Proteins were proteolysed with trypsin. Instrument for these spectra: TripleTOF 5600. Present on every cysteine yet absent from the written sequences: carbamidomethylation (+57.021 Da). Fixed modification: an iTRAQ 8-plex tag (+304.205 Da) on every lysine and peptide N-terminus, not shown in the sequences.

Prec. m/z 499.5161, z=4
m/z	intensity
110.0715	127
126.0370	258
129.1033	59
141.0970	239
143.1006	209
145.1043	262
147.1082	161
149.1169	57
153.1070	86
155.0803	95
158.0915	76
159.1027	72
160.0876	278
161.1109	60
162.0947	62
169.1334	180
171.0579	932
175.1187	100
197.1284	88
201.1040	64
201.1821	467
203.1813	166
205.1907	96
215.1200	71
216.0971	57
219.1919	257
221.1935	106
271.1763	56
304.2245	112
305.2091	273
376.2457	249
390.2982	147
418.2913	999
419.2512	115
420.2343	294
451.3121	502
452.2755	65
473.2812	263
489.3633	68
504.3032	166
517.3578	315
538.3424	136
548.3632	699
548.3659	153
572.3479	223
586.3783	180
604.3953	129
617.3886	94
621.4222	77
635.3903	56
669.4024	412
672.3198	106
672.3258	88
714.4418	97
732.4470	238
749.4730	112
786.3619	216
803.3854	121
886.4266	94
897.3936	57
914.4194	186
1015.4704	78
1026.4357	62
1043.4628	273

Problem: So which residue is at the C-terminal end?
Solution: That is arginine (R).

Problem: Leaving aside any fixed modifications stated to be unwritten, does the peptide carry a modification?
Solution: Negative.

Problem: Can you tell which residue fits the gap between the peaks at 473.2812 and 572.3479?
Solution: For a gap of 99.0667, the match is valine (V), with residue mass 99.0684.

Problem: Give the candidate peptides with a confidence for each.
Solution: DHDNQEIAVPVANLR
Conf.: 99%

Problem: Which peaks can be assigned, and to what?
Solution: imm H (110.07), y1-NH3 (158.09), y1 (175.12), y2-NH3 (271.18), whole tag (305.21), b1 (420.23), y4 (473.28), y5 (572.35), y6 (669.40), b3 (672.33), b4 (786.36), a5 (886.43), b5-NH3 (897.39), b5 (914.42), a6 (1015.47), b6-NH3 (1026.44), b6 (1043.46)

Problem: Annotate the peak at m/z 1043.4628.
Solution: Assignment for m/z 1043.4628: b6, i.e. the first 6 residues (DHDNQE), charge 1+.

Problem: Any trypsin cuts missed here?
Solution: Missed cleavages: none.

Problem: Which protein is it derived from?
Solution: Nucleoplasmin-3 (Npm3, Q9CPP0), residues 88 to 102.

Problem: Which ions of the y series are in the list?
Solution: y1, y4, y5 and y6.